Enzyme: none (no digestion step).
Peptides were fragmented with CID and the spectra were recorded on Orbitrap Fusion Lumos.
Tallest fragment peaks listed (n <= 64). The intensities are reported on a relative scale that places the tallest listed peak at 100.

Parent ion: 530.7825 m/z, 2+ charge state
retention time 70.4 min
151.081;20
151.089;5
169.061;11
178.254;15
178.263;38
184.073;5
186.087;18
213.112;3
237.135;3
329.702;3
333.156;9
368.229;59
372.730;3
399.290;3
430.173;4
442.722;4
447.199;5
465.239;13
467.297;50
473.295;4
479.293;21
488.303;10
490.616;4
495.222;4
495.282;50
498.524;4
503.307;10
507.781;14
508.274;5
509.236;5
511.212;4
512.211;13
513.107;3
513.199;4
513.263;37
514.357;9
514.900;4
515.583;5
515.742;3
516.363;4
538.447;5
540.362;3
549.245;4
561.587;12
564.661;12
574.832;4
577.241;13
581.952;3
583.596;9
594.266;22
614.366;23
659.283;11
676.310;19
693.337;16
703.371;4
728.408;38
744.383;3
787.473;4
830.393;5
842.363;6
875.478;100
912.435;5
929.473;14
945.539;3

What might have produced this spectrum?
GQFNFVHVI
Estimated confidence: 99%
Next best: none close

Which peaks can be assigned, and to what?
b2-NH3 169.061, b2 186.087, internal VH 237.135, b3 333.156, y3 368.229, b4-NH3 430.173, b4 447.199, b8^2+ 465.239, y4 467.297, b5-NH3 577.241, b5 594.266, y5 614.366, b6-NH3 676.310, b6 693.337, y6 728.408, b7 830.393, y7 875.478, b8-NH3 912.435